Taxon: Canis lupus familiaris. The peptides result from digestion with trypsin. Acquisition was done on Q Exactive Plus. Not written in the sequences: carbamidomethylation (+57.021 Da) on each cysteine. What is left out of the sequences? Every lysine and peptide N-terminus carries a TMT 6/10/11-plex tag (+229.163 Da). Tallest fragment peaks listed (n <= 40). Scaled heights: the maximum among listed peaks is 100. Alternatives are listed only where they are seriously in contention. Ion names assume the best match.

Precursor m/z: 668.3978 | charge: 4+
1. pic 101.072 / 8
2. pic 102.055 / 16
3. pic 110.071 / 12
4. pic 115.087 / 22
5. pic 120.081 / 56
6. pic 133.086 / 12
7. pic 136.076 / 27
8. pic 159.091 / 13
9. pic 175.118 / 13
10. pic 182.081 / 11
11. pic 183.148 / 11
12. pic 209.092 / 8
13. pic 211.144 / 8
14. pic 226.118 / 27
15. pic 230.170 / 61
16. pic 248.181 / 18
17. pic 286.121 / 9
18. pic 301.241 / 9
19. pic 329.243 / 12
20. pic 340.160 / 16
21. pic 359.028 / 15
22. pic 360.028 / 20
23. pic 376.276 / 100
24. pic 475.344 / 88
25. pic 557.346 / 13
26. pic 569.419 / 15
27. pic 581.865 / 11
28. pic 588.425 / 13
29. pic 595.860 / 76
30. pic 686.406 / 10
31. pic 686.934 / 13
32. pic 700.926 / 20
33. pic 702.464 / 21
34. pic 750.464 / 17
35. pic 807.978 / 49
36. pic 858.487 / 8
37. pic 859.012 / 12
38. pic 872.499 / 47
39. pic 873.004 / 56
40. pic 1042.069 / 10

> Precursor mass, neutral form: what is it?
The neutral mass is 2669.562 Da, from (m/z − 1.00728) × 4.

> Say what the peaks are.
y1 +K (376.276) | y2 +V (475.344) | y3 +L (588.425) | y4 +N (702.464) | b1 +V (329.243) | b3 +LD (557.346) | b6++ +EFK (595.860) | b8++ +PL (700.926) | b9++ +V (750.464) | b10++ +D (807.978) | b11++ +E (872.499) | b14++ +PQN (1042.069) | a1 (301.241) | internal PL-CO (183.148) | internal PL (211.144) | internal PQ (226.118) | internal PQN (340.160) | imm(Q) (101.072) | imm(E) (102.055) | imm(F) (120.081) | intact tag (230.170) | b11++ iso1 (873.004)

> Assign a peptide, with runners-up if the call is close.
VLDEFKPLVDEPQNLVK (almost certain)

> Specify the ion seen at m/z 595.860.
The peak at m/z 595.860 is the ion b6++, which here means the first 6 residues (VLDEFK), charge 2+.

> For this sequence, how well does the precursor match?
The theoretical m/z is 668.3976, which gives an error of +0.3 ppm.